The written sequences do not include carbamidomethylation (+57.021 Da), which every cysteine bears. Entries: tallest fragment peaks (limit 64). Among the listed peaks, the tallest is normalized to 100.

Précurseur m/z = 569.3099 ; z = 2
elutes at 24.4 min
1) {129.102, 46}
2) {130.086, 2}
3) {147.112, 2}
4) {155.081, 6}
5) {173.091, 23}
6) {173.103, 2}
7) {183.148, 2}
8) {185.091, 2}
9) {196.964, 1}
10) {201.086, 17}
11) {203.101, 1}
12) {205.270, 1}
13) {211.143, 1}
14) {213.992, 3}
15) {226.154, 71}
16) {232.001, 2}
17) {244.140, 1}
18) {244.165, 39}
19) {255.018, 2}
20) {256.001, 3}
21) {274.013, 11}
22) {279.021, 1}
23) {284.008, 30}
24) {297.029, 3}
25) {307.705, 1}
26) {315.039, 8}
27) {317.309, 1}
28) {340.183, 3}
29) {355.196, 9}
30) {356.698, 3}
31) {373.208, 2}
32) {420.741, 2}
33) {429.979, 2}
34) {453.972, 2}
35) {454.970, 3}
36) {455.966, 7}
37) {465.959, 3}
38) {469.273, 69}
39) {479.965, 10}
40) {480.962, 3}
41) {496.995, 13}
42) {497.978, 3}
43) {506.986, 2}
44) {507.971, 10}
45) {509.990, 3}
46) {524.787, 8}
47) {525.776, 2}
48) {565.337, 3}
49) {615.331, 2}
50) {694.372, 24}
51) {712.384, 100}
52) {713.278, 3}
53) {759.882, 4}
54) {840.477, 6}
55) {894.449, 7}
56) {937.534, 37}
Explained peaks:
  147.112 y1
  244.165 y2
  373.208 y3
  615.331 y5
  712.384 y6
  356.698 y6²⁺
  840.477 y7
  420.741 y7²⁺
  937.534 y8
  469.273 y8²⁺
  201.086 b2
  894.449 b8
  129.102 y1-H2O
  130.086 y1-NH3
  226.154 y2-H2O
  355.196 y3-H2O
  694.372 y6-H2O
  524.787 y9-H2O²⁺
  173.091 a2
  183.148 PL-CO internal
  211.143 PL internal
  340.183 PLE internal
Peptide call: AEPKPLEEPK
Probability: 99%
Modified residues: none; Mass error: -2.2 ppm; Share of listed intensity explained: 76%; Bond coverage: 7 of 9; Protein: Putative RNA-binding protein 15B (RBM15B, Q8NDT2); Neutral mass: 1136.605 Da; Residues whose order the peaks leave open: A1-E2, L6-E7

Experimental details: organism=Homo sapiens. Peptide fragmentation: HCD.